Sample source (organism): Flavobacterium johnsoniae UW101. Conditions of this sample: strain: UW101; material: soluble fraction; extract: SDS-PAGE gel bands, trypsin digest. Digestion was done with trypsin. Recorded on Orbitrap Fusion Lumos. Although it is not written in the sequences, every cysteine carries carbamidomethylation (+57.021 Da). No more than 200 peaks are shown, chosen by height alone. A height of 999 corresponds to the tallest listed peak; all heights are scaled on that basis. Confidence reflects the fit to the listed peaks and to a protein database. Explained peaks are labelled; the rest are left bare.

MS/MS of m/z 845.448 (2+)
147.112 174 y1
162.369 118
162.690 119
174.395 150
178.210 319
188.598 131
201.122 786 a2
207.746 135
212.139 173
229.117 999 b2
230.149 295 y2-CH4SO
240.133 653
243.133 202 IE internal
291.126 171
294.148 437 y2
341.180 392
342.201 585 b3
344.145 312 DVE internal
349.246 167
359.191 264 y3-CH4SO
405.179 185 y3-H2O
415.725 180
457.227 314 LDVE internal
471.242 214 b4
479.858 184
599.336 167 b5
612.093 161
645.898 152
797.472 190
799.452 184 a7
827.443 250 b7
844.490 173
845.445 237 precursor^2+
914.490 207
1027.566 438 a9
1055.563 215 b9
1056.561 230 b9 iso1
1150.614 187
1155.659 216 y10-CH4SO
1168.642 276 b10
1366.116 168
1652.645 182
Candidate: DLIEKLDVELVEM[+15.9949]K
How sure: near certain
Elemental formula: C74H128N16O26S; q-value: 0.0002; Measured neutral mass: 1688.881 Da